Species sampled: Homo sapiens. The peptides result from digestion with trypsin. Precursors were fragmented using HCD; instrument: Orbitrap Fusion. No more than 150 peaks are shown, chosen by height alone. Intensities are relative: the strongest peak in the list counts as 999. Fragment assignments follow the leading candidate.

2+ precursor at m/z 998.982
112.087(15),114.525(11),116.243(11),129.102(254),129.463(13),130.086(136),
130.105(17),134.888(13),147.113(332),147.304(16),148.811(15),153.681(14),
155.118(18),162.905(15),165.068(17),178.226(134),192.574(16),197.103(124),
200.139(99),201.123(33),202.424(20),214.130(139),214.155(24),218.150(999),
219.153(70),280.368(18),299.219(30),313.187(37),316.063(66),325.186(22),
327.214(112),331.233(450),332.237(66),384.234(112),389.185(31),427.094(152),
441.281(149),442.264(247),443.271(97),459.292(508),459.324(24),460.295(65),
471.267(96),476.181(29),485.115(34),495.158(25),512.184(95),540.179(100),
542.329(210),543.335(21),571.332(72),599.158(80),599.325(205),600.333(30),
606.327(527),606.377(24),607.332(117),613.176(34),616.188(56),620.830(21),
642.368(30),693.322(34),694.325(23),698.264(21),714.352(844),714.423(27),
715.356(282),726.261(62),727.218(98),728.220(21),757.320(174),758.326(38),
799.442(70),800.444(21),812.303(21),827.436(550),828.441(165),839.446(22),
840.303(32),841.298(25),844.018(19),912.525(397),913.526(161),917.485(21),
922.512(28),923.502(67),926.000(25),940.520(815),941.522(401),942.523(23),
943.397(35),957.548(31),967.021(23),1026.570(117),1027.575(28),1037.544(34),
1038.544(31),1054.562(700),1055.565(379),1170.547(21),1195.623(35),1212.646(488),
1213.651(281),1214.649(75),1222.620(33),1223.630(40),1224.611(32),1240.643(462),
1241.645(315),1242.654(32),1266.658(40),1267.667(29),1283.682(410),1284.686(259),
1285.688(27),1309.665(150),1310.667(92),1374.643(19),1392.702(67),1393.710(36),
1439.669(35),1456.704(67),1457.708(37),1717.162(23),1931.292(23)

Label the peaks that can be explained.
y1: 147.113
y2: 218.150
y3: 331.233
y4: 459.292
y5: 606.327
y6: 757.320
y7: 943.397
b2: 214.130
b3: 327.214
b4: 384.234
b5: 471.267
b6: 599.325
b7: 714.352
b8: 827.436
b9: 940.520
b10: 1054.562
b11: 1240.643
b11^2+: 620.830
y1-H2O: 129.102
y1-NH3: 130.086
y2-H2O: 200.139
y2-NH3: 201.123
y4-H2O: 441.281
y4-NH3: 442.264
y5-CH4SO: 542.329
y6-CH4SO: 693.322
b2-NH3: 197.103
b9-H2O: 922.512
b10-NH3: 1037.544
a3: 299.219
a5: 443.271
a6: 571.332
a8: 799.442
a9: 912.525
a10: 1026.570
a11: 1212.646
internal QIA: 313.187
internal M(ox)QI: 389.185
internal C(triox)M(ox)Q: 427.094
internal WC(triox)M(ox): 485.115
internal C(triox)M(ox)QI: 540.179
internal NWC(triox)M(ox): 599.158
internal WC(triox)M(ox)Q: 613.176
R-NH3 immonium: 112.087
y1-H2O isotope: 130.105
y2 isotope: 219.153
y3 isotope: 332.237
y4 isotope: 460.295
y5-CH4SO isotope: 543.335
b6 isotope: 600.333
y5 isotope: 607.332
y6-CH4SO isotope: 694.325
b7 isotope: 715.356
y6 isotope: 758.326
a8 isotope: 800.444
b8 isotope: 828.441
a9 isotope: 913.526
b9 isotope: 941.522
b9 2nd isotope: 942.523
a10 isotope: 1027.575
b10-NH3 isotope: 1038.544
b10 isotope: 1055.565
a11 isotope: 1213.651
a11 2nd isotope: 1214.649
b11 isotope: 1241.645
b11 2nd isotope: 1242.654

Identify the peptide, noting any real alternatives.
* GRLGSQDLLNWC(triox)M(ox)QIAK 0.90